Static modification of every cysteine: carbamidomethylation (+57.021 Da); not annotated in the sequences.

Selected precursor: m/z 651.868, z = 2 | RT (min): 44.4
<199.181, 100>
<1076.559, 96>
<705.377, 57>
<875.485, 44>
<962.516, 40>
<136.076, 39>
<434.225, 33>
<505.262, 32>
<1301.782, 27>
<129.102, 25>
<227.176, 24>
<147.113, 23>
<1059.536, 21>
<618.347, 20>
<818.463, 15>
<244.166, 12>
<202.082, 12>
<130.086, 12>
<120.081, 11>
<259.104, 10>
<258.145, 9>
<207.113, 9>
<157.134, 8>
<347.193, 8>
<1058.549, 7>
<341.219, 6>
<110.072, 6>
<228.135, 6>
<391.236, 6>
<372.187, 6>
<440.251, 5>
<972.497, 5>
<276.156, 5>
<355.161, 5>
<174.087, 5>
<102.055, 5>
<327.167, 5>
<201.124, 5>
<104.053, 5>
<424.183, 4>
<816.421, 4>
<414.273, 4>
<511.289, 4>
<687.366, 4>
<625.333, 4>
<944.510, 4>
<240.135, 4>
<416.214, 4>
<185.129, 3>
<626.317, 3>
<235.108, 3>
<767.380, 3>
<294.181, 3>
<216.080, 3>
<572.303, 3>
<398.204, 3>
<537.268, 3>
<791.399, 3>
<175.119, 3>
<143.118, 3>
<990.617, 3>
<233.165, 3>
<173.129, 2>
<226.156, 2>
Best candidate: LINSGLSLASAEK
Match confidence: very high
Calculated monoisotopic mass: 1301.7191 Da
Matched intensity: 76%
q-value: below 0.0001
Neutral mass: 1301.721 Da
Order not shown by the fragments: none
Explained peaks: 102.055 [imm E], 129.102 [y_1-H2O], 130.086 [y_1-NH3], 147.113 [y_1], 157.134 [internal LA-CO], 173.129 [internal LS-CO], 174.087 [internal NS-CO], 185.129 [internal LA], 199.181 [a_2], 201.124 [internal LS], 202.082 [internal NS], 227.176 [b_2], 228.135 [internal IN], 258.145 [y_2-H2O], 259.104 [internal NSG], 276.156 [y_2], 341.219 [b_3], 347.193 [y_3], 372.187 [internal INSG], 416.214 [y_4-H2O], 434.225 [y_4], 505.262 [y_5], 618.347 [y_6], 687.366 [y_7-H2O], 705.377 [y_7], 818.463 [y_8], 875.485 [y_9], 944.510 [y_10-H2O], 962.516 [y_10], 1058.549 [y_11-H2O], 1059.536 [y_11-NH3], 1076.559 [y_11]

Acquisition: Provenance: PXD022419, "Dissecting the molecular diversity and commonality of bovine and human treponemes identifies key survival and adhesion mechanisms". Digestion was done with trypsin. Instrument: Q Exactive.